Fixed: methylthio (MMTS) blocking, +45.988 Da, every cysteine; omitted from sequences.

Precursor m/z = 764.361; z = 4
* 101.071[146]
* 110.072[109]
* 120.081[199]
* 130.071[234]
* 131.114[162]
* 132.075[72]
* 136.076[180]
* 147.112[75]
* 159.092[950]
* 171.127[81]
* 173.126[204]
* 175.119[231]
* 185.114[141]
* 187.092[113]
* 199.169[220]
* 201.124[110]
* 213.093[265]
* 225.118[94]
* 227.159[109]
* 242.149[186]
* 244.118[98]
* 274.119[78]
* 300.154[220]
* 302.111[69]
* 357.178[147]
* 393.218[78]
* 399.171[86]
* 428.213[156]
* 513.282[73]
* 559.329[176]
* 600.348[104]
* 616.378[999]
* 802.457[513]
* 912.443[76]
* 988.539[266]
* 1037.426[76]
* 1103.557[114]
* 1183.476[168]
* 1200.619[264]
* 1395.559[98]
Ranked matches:
#1 LQDALMPVVDHEQCTQPDWWGSLAIR, probability 0.90
PTMs: only the fixed ones
Elemental formula: C134H204N36O40S3
Explained intensity: 60%
Backbone bonds with an ion: 9 of 25
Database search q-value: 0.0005
From protein: Chymotrypsin like elastase 3B (CELA3B, A0A8V0YWP8)
Protein positions: 223-248
Neutral mass: 3053.415 Da
Stretches of unproven order: L1-Q2, L5-Q16, G21-I25
Peaks accounted for: 175.119: y(1), 616.378: y(6), 802.457: y(7), 988.539: y(8), 1103.557: y(9), 1200.619: y(10), 242.149: b(2), 357.178: b(3), 428.213: b(4), 393.218: y(7)-NH3++, 201.124: internal-SL, 274.119: internal-DW-CO, 300.154: internal-DAL, 302.111: internal-DW, 101.071: Q immonium, 110.072: H immonium, 159.092: W immonium

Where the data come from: Source species: Gallus gallus. The study asks how chicken astrovirus infection, linked to white chick syndrome, changes the spleen proteome. Twenty-one-day-old specific-pathogen-free White Leghorn chickens were orally infected with the virus or given PBS, and spleens taken 4 days later were compared by label-free quantitative proteomics and integrated with earlier RNA-seq data. Conditions of this sample: strain: specific-pathogen-free White Leghorn; material: spleen; time: 4 days post-infection. The protein sample was treated with trypsin for digestion. Acquired on Q Exactive.